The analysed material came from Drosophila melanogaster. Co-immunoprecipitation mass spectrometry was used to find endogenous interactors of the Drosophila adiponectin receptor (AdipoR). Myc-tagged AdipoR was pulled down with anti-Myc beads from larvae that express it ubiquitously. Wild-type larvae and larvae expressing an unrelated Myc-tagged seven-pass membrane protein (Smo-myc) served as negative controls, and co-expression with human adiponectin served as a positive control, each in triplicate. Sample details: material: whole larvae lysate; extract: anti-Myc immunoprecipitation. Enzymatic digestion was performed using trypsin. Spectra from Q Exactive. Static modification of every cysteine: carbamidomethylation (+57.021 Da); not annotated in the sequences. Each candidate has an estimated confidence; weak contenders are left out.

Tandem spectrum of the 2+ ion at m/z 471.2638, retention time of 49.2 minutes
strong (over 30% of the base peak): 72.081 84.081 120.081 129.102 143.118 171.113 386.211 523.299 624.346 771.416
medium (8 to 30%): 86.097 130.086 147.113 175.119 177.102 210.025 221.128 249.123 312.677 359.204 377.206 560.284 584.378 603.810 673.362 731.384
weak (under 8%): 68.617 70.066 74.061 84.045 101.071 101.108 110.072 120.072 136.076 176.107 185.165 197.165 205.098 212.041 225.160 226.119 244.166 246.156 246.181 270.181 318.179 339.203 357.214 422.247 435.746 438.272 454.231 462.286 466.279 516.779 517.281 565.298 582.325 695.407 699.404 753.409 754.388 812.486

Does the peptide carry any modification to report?
Nope.

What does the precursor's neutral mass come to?
Using (m/z − 1.00728) × 2, the mass is 940.513 Da.

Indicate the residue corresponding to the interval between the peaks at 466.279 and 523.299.
It works out to 57.020, which fits glycine (G) (residue mass 57.021).

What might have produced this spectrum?
AVFTGYKR - almost certain, 99%

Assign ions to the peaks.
{"imm(V)": 72.081, "imm(T)": 74.061, "imm(K-NH3)": 84.081, "imm(K)": 101.108, "imm(F)": 120.081, "imm(Y)": 136.076, "a(2)": 143.118, "b(2)": 171.113, "y(1)": 175.119, "FT-CO internal": 221.128, "FT internal": 249.123, "y(5)++": 312.677, "b(3)": 318.179, "y(6)-H2O++": 377.206, "y(6)++": 386.211, "y(7)++": 435.746, "y(3)": 466.279, "y(4)": 523.299, "y(5)": 624.346, "y(6)-H2O": 753.409, "y(6)-NH3": 754.388, "y(6)": 771.416}
Further peaks fit a co-eluting peptide: KLDPQIVK, charge 2, m/z 470.79; its peaks: y(1) 147.113, y(2) 246.181, b(3) 357.214, b(5) 582.325, y(5) 584.378, b(6) 695.407, y(6) 699.404, y(7) 812.486